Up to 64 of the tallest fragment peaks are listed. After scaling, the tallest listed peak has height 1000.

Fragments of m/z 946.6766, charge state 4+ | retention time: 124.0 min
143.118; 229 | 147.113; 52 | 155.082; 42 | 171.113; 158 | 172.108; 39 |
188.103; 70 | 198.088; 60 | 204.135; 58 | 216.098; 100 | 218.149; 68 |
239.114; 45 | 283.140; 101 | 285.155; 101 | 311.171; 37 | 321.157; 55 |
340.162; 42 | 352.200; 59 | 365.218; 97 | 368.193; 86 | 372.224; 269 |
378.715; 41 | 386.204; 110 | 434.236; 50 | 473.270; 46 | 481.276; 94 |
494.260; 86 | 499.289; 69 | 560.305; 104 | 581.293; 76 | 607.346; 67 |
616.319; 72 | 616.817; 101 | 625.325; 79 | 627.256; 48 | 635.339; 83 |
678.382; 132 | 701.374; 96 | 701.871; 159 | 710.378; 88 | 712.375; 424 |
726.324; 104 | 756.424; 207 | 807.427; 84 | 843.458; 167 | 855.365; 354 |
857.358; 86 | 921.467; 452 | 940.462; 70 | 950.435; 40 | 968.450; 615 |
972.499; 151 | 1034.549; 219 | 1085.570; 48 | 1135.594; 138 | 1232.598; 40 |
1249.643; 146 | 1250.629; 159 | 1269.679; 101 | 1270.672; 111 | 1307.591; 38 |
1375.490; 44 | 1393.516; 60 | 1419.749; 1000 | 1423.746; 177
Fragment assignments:
147.113,y1 +K
204.135,y2 +G
372.224,y4 +PA
473.270,y5 +T
560.305,y6 +S
756.424,y8 +PV
378.715,y8^2+
843.458,y9 +S
972.499,y10 +E
1085.570,y11 +L
1269.679,y13 +PS
635.339,y13^2+
1423.746,y15 +PG
712.375,y15^2+
239.114,b2 +TH
352.200,b3 +L
627.256,b5 +C(cam)D
726.324,b6 +V
855.365,b7 +E
968.450,b8 +I
1307.591,b12
950.435,b8-H2O
940.462,a8
283.140,int PGQ
340.162,int PGQG
581.293,int PGPSLE
1270.672,y13 isotope
Top candidate: THLC(cam)DVEIPGQGPM(ox)C(cam)ESNSTMPGPSLESPVSTPAGK (tentative, 60%); THLC(cam)DVEIPGQGPMC(cam)ESNSTM(ox)PGPSLESPVSTPAGK (speculative, 35%)
Same sequence; the site is what is uncertain.
From protein: Deaminated glutathione amidase (NIT1, Q86X76); Species: Homo sapiens; Observed mass: 3782.677 Da

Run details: This sample is of Homo sapiens origin. Recorded for this sample: method: Q Exactive, LC-MS/MS. Cleavage enzyme: trypsin. The peptide ions were fragmented by HCD.